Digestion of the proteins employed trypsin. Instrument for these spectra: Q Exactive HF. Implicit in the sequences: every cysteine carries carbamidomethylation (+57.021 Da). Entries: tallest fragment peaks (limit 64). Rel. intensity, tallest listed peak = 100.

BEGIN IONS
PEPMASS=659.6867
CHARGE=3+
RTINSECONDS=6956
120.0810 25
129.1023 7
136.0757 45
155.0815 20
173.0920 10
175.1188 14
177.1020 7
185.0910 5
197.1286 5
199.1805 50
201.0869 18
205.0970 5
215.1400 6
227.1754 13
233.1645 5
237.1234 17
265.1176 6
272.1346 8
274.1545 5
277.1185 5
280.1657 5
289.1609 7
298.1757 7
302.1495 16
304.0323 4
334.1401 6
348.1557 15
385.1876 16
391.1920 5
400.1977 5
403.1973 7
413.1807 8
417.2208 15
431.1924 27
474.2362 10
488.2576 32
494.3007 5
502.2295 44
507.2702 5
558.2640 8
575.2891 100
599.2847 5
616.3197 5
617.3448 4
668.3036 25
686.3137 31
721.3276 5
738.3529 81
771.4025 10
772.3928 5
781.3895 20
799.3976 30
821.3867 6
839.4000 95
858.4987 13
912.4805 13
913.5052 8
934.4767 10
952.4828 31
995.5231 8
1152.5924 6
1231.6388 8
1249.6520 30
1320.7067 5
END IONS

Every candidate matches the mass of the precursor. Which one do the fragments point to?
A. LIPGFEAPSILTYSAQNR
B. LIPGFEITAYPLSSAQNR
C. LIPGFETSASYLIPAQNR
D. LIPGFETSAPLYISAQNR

Choice A (LIPGFEAPSILTYSAQNR).

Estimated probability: 0.99
Peaks accounted for: 575.2891 is y5 | 839.4000 is y7 | 738.3529 is y6 | 199.1805 is a2 | 136.0757 is immonium Y | 502.2295 is int. PGFEA | 488.2576 is y4 | 952.4828 is y8 | 1249.6520 is y11 | 431.1924 is int. PGFE | 120.0810 is immonium F | 155.0815 is int. PG | 201.0869 is int. EA | 237.1234 is int. TY-CO | 302.1495 is int. PGF | 348.1557 is int. FEA | 417.2208 is y3 | 175.1188 is y1 | 227.1754 is b2 | 912.4805 is b9 | 173.0920 is int. EA-CO | 934.4767 is y8-H2O | 558.2640 is y5-NH3 | 1231.6388 is y11-H2O | 272.1346 is y2-NH3 | 289.1609 is y2 | 177.1020 is int. GF-CO | 298.1757 is int. PSI | 821.3867 is y7-H2O | 215.1400 is int. LT | 334.1401 is int. GFE | 1152.5924 is y10 | 265.1176 is int. TY | 721.3276 is y6-NH3 | 185.0910 is int. PS | 616.3197 is y11-H2O++ | 599.2847 is int. PGFEAP | 277.1185 is int. FE | 205.0970 is int. GF | 197.1286 is int. LT-H2O | 400.1977 is y3-NH3 | 280.1657 is int. PSI-H2O